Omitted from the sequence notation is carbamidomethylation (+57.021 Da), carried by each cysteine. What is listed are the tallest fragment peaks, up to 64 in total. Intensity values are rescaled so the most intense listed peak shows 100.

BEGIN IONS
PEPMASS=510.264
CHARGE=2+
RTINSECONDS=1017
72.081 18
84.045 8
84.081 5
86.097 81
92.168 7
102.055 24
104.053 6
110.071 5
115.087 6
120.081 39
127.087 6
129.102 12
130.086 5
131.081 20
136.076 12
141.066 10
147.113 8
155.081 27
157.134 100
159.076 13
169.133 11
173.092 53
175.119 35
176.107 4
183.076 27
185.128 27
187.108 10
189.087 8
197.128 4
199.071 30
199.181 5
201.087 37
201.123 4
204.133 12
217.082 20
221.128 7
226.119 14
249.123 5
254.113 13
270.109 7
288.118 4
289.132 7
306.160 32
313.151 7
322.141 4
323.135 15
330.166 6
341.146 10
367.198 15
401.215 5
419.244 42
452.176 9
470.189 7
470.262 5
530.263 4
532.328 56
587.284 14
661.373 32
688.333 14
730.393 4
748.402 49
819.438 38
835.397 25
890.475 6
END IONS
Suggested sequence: EAASELLMR [0.99]
Modified residues: none | Molecular formula: C42H74N12O15S | Calculated mass: 1018.5117 Da | Matched intensity: 60% | Cleavages seen: 8 of 8 | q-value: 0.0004 | Protein match: Spectrin beta chain, non-erythrocytic 1 (Sptbn1, Q62261) | Location: 1262-1270 | Organism: Mus musculus | Precursor neutral mass: 1018.513 Da
Fragment assignments: 175.12 is y1 +R | 306.16 is y2 +M | 419.24 is y3 +L | 532.33 is y4 +L | 661.37 is y5 +E | 748.40 is y6 +S | 819.44 is y7 +A | 890.48 is y8 +A | 201.09 is b2 +EA | 289.13 is y2-NH3 | 730.39 is y6-H2O | 401.22 is y7-H2O 2+ | 183.08 is b2-H2O | 254.11 is b3-H2O | 341.15 is b4-H2O | 470.19 is b5-H2O | 102.06 is a1 | 173.09 is a2 | 131.08 is internal AS-CO | 141.07 is internal AS-H2O | 159.08 is internal AS | 189.09 is internal SE-CO | 199.07 is internal SE-H2O | 217.08 is internal SE | 270.11 is internal ASE-H2O | 288.12 is internal ASE | 330.17 is internal SEL | 84.05 is E-H2O immonium | 86.10 is L/I immonium | 104.05 is M immonium

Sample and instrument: The sample was taken from Mus musculus. Conditions of this sample: material: brain tryptic digest; dose: 500 ng peptide injected. enzyme=trypsin. Setup: Q Exactive, HCD.